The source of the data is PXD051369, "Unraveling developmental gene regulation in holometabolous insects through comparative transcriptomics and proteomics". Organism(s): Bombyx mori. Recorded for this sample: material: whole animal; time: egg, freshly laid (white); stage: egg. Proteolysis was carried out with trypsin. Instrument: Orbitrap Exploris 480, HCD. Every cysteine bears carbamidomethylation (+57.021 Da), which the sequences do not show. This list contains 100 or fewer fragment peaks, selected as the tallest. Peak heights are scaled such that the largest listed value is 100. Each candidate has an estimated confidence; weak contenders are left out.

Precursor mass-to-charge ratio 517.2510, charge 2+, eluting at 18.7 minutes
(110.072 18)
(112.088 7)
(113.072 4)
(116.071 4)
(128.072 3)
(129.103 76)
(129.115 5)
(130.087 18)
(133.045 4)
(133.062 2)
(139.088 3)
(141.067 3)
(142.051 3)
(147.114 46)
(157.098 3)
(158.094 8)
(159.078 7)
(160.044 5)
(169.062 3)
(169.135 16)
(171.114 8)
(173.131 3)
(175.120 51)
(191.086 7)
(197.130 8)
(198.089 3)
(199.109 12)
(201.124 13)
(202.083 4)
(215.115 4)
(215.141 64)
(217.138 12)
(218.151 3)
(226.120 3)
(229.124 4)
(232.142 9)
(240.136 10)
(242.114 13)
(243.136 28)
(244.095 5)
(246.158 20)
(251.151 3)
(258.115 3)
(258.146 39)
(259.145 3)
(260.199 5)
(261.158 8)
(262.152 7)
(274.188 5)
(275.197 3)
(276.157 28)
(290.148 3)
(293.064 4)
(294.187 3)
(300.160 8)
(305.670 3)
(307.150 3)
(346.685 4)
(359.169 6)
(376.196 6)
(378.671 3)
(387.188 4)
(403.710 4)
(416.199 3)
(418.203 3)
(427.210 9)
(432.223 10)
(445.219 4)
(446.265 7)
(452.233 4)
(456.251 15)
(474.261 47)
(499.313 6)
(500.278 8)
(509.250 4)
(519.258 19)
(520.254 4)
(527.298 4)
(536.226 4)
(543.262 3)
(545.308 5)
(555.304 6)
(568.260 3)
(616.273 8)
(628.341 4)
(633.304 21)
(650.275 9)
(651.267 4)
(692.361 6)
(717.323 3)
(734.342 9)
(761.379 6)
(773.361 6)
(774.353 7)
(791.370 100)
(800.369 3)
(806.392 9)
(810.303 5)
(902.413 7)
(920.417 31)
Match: LEGTNSGEAR
Confidence: very high
Mods: none | Formula: C40H68N14O18 | Calculated monoisotopic mass: 1032.4836 Da | Mass error: +3.7 ppm | Bonds covered: 8 of 9 | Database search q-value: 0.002 | Source protein: Succinate--CoA ligase [GDP-forming] subunit beta, mitochondrial (101740061, A0A8R1WKZ5) | Location: 384-393 | Residues whose order the peaks leave open: G7-E8
Ion assignments: 175.120 y1; 246.158 y2; 432.223 y4; 519.258 y5; 633.304 y6; 734.342 y7; 791.370 y8; 920.417 y9; 243.136 b2; 300.160 b3; 158.094 y1-17; 616.273 y6-17; 717.323 y7-17; 359.169 y7-17^2; 773.361 y8-18; 774.353 y8-17; 387.188 y8-18^2; 902.413 y9-18; 215.141 a2; 112.088 imm(R-17); 129.115 imm(R)